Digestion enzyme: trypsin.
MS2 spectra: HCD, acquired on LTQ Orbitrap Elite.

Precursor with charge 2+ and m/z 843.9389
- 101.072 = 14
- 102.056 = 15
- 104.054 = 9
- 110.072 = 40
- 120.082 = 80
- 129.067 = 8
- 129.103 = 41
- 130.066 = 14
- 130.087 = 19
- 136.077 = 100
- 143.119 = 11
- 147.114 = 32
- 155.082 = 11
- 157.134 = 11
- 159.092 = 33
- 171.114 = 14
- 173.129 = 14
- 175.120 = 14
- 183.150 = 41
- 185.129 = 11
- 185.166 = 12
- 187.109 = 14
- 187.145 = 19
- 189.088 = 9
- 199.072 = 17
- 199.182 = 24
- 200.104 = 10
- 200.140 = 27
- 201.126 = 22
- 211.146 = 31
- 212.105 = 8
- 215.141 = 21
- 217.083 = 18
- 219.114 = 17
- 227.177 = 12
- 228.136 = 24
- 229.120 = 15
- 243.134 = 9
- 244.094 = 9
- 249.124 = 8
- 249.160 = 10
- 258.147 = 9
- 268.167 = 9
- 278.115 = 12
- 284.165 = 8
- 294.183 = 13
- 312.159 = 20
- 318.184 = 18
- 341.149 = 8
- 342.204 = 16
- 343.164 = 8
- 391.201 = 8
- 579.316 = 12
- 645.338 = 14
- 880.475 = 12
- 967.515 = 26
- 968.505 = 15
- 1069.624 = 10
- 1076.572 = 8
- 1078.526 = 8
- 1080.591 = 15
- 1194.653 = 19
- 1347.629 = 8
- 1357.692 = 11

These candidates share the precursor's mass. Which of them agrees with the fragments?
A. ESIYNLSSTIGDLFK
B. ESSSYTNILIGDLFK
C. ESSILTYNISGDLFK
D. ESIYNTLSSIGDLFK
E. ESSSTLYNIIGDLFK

Option A: ESIYNLSSTIGDLFK. The b and y ions that match come to 9 for A, 4 for B, 4 for C, 7 for D and 4 for E.

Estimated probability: 99%
Fragment assignments: 102.056: a1 | 120.082: imm. F | 129.103: y1-H2O | 130.087: y1-NH3 | 136.077: imm. Y | 147.114: y1 | 189.088: a2 | 199.072: b2-H2O | 217.083: b2 | 294.183: y2 | 312.159: b3-H2O | 391.201: internal IYN | 579.316: y5 | 880.475: y8 | 967.515: y9 | 1080.591: y10 | 1194.653: y11 | 1357.692: y12